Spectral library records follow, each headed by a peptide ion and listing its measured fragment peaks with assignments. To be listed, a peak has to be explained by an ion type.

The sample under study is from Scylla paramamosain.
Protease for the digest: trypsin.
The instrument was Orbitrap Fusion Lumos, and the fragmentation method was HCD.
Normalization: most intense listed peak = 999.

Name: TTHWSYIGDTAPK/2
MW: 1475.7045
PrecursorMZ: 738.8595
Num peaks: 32
110.07 999 H immonium
129.10 328 y(1)-H2O
130.09 167 y(1)-NH3
136.08 232 Y immonium
141.10 36 AP-CO internal
147.11 255 y(1)
155.08 33 TA-H2O internal
159.09 124 W immonium
169.10 51 AP internal
173.09 36 TA internal
185.09 37 b(2)-H2O
211.12 37 TH-CO internal
221.10 35 TH-H2O internal
223.11 93 SY-CO internal
226.15 200 y(2)-H2O
239.11 66 TH internal
244.17 701 y(2)
251.10 83 SY internal
256.09 85 GDT-H2O internal
256.11 47 WS-H2O internal
274.10 79 GDT internal
274.12 47 WS internal
296.15 194 HW-CO internal
315.20 98 y(3)
322.15 201 b(3)-H2O
324.15 219 HW internal
340.16 262 b(3)
416.25 74 y(4)
526.24 62 b(4)
588.30 45 y(6)
613.27 67 b(5)
758.33 42 b(6)-H2O
P(correct): 99%

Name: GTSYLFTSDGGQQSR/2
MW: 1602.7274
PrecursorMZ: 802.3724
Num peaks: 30
101.07 127 Q immonium
112.09 102 R-NH3 immonium
115.05 52 GG internal
120.08 258 F immonium
131.08 58 a(2)
136.08 999 Y immonium
141.07 128 b(2)-H2O
158.09 200 y(1)-NH3
159.08 94 b(2)
175.12 429 y(1)
186.09 73 GQ internal
198.09 51 QS-H2O internal
216.10 57 QS internal
223.11 359 SY-CO internal
228.10 327 b(3)-H2O
233.16 53 LF-CO internal
243.11 106 GGQ internal
245.12 103 y(2)-NH3
249.12 80 FT internal
251.10 114 SY internal
261.16 52 LF internal
262.15 100 y(2)
373.18 55 y(3)-NH3
390.21 55 y(3)
632.31 534 y(6)
747.34 69 y(7)
834.37 106 y(8)
835.37 110 y(8) M+1
935.42 111 y(9)
1082.49 88 y(10)
P(correct): 99%

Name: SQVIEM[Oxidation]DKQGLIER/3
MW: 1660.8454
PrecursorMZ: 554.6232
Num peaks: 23
101.07 124 Q immonium
102.06 164 E immonium
112.09 121 R-NH3 immonium
158.09 184 y(1)-NH3
175.12 999 y(1)
188.10 79 a(2)
198.09 96 b(2)-H2O
199.07 185 b(2)-NH3
216.10 999 b(2)
287.13 102 y(2)-NH3
299.17 79 QGL internal
304.16 166 y(2)
315.17 112 b(3)
417.25 196 y(3)
530.33 106 y(4)
587.35 806 y(5)
697.40 112 y(6)-H2O
698.38 266 y(6)-NH3
715.41 590 y(6)
843.50 387 y(7)
958.53 300 y(8)
1041.57 254 y(9)-CH4SO
1170.61 265 y(10)-CH4SO
P(correct): 99%

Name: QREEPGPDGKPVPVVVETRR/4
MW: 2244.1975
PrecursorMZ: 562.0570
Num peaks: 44
102.06 54 E immonium
112.09 63 R-NH3 immonium
127.09 74 PG-CO internal
155.08 65 PG internal
158.09 52 y(1)-NH3
169.13 629 PV-CO internal
175.12 368 y(1)
186.12 157 GK internal
197.13 330 PV internal
213.09 87 PD internal
268.14 93 b(2)-NH3
270.11 94 GPD internal
285.17 71 b(2)
296.20 114 VPV internal
367.16 86 PGPD internal
380.23 64 y(6)(2+)
386.21 52 a(3)
414.21 77 b(3)
432.27 65 y(3)
469.77 57 y(8)-NH3(2+)
478.29 999 y(8)(2+)
515.26 207 a(4)
525.24 52 b(4)-H2O
526.23 78 b(4)-NH3
527.82 101 y(9)(2+)
543.25 348 b(4)
544.29 54 y(4)-NH3
576.35 340 y(10)(2+)
643.35 93 y(5)-NH3
660.38 87 y(5)
668.91 75 y(12)(2+)
669.33 133 a(6)
679.31 91 b(6)-H2O
697.33 298 b(6)
742.42 145 y(6)-NH3
759.45 89 y(6)
841.49 49 y(7)-NH3
891.40 74 b(8)-H2O
892.38 52 b(8)-NH3
909.41 230 b(8)
937.56 47 y(8)-H2O
938.54 170 y(8)-NH3
955.57 243 y(8)
966.43 79 b(9)
P(correct): 99%

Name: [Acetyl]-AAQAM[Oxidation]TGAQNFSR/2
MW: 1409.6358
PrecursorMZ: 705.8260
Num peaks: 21
101.07 338 Q immonium
112.09 144 R-NH3 immonium
120.08 300 F immonium
158.09 267 y(1)-NH3
167.08 104 b(2)-H2O
175.12 999 y(1)
185.09 569 b(2)
245.12 224 y(2)-NH3
262.15 280 y(2)
313.15 425 b(3)
384.19 231 b(4)
392.19 122 y(3)-NH3
409.22 96 y(3)
506.24 115 y(4)-NH3
523.26 140 y(4)
651.32 95 y(5)
722.36 112 y(6)
779.38 329 y(7)
880.43 318 y(8)
963.47 175 y(9)-CH4SO
1034.50 158 y(10)-CH4SO
P(correct): 99%